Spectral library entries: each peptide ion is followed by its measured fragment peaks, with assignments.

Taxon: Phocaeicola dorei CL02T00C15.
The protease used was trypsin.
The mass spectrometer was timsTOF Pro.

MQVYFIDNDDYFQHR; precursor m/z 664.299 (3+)
260.108 (int. 30.6) b2
311.140 (int. 11.5) YF internal
312.180 (int. 11.4) y2
359.177 (int. 52.4) b3
368.229 (int. 7.4)
398.218 (int. 7.7)
410.205 (int. 36.1) VYF internal
440.237 (int. 12.6) y3
474.226 (int. 6.9)
488.213 (int. 7.0)
489.252 (int. 8.1)
494.236 (int. 10.7)
496.276 (int. 7.7)
504.234 (int. 6.5) b4-H2O
522.242 (int. 9.3) b4
532.944 (int. 9.0)
536.190 (int. 6.4)
545.908 (int. 6.4)
548.233 (int. 11.8)
562.782 (int. 24.8)
566.277 (int. 8.9)
583.977 (int. 7.2)
587.307 (int. 18.1) y4
593.287 (int. 8.4)
605.249 (int. 46.9) y9++
609.823 (int. 8.7)
614.947 (int. 7.5)
615.274 (int. 20.7)
619.337 (int. 11.4)
620.955 (int. 10.2)
626.334 (int. 7.4)
641.320 (int. 7.2)
642.316 (int. 9.9)
652.944 (int. 7.3)
653.281 (int. 14.0) y10-NH3++
653.624 (int. 11.5)
658.955 (int. 22.8)
661.791 (int. 47.3) y10++
666.663 (int. 8.2)
669.300 (int. 8.8) b5
695.316 (int. 7.6)
709.353 (int. 8.3)
726.816 (int. 8.7) y11-NH3++
727.328 (int. 7.4)
735.326 (int. 61.6) y11++
744.393 (int. 10.5)
750.363 (int. 14.2) y5
751.372 (int. 14.5)
781.042 (int. 8.8)
796.864 (int. 6.6)
808.328 (int. 6.8)
816.862 (int. 68.2) y12++
817.359 (int. 90.9) y12++ 13C
841.402 (int. 20.6)
845.699 (int. 7.0)
858.394 (int. 9.7)
865.401 (int. 15.8) y6
866.390 (int. 100.0) y13++
913.897 (int. 6.7)
921.909 (int. 17.8) y14-NH3++
922.412 (int. 28.8) y14-NH3++ 13C
930.924 (int. 14.0)
980.419 (int. 12.6) y7
1209.490 (int. 16.0) y9
Confidence: very strong, 99%

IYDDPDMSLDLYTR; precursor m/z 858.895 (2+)
226.120 (int. 8.9)
249.159 (int. 12.5) a2
277.157 (int. 17.2) b2
340.162 (int. 19.4)
341.185 (int. 32.9)
342.180 (int. 11.8)
392.180 (int. 53.1) b3
394.127 (int. 33.1) YDD internal
430.232 (int. 23.1)
453.244 (int. 43.2)
507.206 (int. 42.5) b4
523.268 (int. 13.8)
527.805 (int. 13.6)
537.306 (int. 8.1)
540.277 (int. 28.8)
545.227 (int. 10.2)
551.299 (int. 14.1)
552.313 (int. 18.1) y4
605.794 (int. 57.0) y10++
618.329 (int. 12.8)
625.369 (int. 31.1)
635.357 (int. 43.0)
636.347 (int. 36.1)
638.350 (int. 14.5)
653.362 (int. 100.0)
663.300 (int. 9.3) y11++
663.349 (int. 8.6)
663.815 (int. 12.2)
667.344 (int. 27.5) y5
668.339 (int. 17.0)
684.353 (int. 11.4)
688.881 (int. 9.8)
715.870 (int. 9.9)
736.389 (int. 15.5)
743.382 (int. 11.6)
745.940 (int. 8.9)
750.354 (int. 8.6)
750.414 (int. 8.4)
751.395 (int. 12.8)
758.432 (int. 22.8)
760.416 (int. 8.6)
761.380 (int. 15.4)
767.926 (int. 9.2)
777.397 (int. 8.2)
780.422 (int. 14.9) y6
794.890 (int. 8.9)
801.391 (int. 8.2)
802.350 (int. 22.5) y13++
837.375 (int. 8.6)
837.400 (int. 11.7)
849.885 (int. 14.2) prec-H2O++
849.921 (int. 10.4)
850.397 (int. 17.7)
850.441 (int. 15.3) y7-NH3
850.493 (int. 15.4)
861.440 (int. 27.3)
867.461 (int. 36.2) y7
937.364 (int. 9.2) b8
960.550 (int. 11.0)
970.516 (int. 10.5)
999.486 (int. 9.8)
1062.641 (int. 8.3)
1067.571 (int. 93.4)
1210.580 (int. 23.8) y10
Confidence: very strong, 99%